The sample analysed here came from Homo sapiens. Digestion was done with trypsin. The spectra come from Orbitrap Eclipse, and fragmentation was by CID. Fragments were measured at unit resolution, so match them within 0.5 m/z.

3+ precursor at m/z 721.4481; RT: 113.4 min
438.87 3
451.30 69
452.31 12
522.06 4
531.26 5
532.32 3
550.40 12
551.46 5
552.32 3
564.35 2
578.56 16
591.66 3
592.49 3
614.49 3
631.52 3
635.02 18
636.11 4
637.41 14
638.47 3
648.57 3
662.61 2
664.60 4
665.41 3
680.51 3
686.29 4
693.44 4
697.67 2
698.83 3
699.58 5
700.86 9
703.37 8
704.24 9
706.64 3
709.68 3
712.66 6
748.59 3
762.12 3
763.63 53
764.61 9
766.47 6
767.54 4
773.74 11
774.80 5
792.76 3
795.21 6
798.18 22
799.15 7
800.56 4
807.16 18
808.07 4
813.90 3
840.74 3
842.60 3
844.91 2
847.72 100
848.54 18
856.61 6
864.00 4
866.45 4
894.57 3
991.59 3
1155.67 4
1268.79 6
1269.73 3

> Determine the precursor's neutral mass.
2161.322 Da. Working: subtract the proton mass 1.00728 from the m/z, then multiply by 3.

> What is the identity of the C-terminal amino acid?
Lysine [K].

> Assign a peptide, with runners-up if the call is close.
[TMTpro]-IIPVLSDILQESVK[TMTpro] - firm

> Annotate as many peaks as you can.
y1 451.30; y1 iso1 452.31; y2 550.40; y2 iso1 551.46; b8++ 578.56; b9++ 635.02; y3 637.41; y3 iso1 638.47; b11++ 763.63; y4 766.47; y4 iso1 767.54; b12-H2O++ 798.18; b12++ 807.16; b13-H2O++ 847.72; y5 894.57; b8 1155.67; b9 1268.79; b9 iso1 1269.73

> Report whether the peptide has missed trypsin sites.
No missed sites.